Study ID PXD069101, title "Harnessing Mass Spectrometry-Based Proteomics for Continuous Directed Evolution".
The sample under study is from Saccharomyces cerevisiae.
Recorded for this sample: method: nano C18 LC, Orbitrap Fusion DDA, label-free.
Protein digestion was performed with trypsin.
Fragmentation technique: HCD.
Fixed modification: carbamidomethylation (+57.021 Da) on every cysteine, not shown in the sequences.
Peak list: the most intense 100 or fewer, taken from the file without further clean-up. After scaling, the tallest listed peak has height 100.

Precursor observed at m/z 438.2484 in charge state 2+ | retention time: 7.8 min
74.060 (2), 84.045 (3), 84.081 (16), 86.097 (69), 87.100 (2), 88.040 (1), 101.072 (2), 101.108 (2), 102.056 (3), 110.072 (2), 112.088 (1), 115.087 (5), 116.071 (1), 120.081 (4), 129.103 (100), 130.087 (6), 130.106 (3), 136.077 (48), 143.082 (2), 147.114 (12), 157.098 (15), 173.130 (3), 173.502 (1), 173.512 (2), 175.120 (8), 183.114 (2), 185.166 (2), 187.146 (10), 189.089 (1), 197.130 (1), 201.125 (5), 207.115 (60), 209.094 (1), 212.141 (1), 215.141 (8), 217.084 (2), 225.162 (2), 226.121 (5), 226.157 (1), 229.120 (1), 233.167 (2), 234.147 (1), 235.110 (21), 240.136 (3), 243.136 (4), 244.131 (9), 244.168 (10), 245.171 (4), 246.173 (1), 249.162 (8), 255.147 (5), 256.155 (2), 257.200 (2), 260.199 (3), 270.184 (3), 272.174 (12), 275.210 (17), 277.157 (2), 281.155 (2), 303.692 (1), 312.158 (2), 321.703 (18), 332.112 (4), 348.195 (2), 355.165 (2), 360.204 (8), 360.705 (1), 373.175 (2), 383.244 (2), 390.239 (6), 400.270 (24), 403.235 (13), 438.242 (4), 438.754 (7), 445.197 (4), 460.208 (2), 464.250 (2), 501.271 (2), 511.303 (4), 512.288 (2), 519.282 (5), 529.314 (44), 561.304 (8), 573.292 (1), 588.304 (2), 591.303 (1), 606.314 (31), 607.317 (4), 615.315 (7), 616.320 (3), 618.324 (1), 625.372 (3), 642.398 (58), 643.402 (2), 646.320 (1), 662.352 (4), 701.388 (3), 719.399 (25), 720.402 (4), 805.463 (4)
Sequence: GVLSEDKK, probability 0.99
Modifications: none; Calculated mass: 874.4760 Da; Share of listed intensity explained: 42%; Cleavages seen: 6 of 7; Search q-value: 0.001; Observed mass: 874.482 Da
Marked peaks: 129.10 -> a2; 86.10 -> Imm-L/I; 606.31 -> y5; 719.40 -> y6; 275.21 -> y2; 84.08 -> Imm-K-17; 157.10 -> b2; 147.11 -> y1; 360.20 -> y6^2; 390.24 -> y3; 130.09 -> y1-17; 519.28 -> y4; 720.40 -> y6 13C; 332.11 -> SED internal; 607.32 -> y5 13C; 445.20 -> LSED internal; 130.11 -> a2 13C; 102.06 -> Imm-E; 701.39 -> y6-18; 84.05 -> Imm-E-18; 270.18 -> b3; 588.30 -> y5-18; 257.20 -> y2-18; 373.18 -> EDK internal; 87.10 -> Imm-L/I 13C; 460.21 -> SEDK internal; 355.17 -> EDK-18 internal; 501.27 -> y4-18; 101.11 -> Imm-K; 360.71 -> y6^2 13C; 88.04 -> Imm-D